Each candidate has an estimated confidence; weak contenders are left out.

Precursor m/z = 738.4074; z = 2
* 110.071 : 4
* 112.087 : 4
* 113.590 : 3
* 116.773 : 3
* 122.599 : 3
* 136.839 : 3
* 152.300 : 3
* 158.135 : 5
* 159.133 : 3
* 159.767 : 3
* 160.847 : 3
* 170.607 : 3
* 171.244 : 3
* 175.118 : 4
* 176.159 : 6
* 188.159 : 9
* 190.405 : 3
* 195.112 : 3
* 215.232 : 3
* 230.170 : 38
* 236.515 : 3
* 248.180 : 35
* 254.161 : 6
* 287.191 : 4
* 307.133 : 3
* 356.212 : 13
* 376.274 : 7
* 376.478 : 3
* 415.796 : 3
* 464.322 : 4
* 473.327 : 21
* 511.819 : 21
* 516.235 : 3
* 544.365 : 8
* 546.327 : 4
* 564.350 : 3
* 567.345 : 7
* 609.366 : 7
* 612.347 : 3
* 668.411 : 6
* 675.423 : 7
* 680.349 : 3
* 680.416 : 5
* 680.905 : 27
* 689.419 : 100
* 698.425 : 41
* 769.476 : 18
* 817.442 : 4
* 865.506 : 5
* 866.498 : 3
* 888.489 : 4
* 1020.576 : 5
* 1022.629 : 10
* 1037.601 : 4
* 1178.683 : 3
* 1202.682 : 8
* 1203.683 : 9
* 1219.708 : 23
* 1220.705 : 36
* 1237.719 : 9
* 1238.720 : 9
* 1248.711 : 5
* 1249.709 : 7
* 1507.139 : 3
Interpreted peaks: y1 +K[+229.1629] (376.27), y2 +P (473.33), y3 +A (544.37), y5 +PQ (769.48), y7 +PR (1022.63), y7(2+) (511.82), b1 +[+229.1629]-G (287.19), y8-H3PO4(2+) (546.33), b2-H3PO4 (356.21), b4-H3PO4 (609.37), parent-H3PO4(2+) (689.42), imm R-NH3 (112.09), whole tag (230.17)
Suggested sequence: [+229.1629]-GS[+79.9663]PRPQAPK[+229.1629]
Posterior probability: 0.99
Alternative assignments: none in contention
Modified residues: a TMT 6/10/11-plex tag on the N-terminus, phosphorylation on S2 and a TMT 6/10/11-plex tag on K9; Chemical formula: C56[13C]8H109N16[15N]2O19P; Backbone bonds with an ion: 6 of 8; Source protein: Nucleolar and coiled-body phosphoprotein 1 (NOLC1, Q14978)

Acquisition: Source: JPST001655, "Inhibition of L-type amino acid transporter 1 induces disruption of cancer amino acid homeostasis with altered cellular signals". The sample comes from Homo sapiens. The sample: material: biliary tract cancer cells; strain: KKU-213; time: 30 min; extract: Fe(III)-IMAC phosphopeptide enrichment. Cleavage enzyme: trypsin. Which instrument? Q Exactive.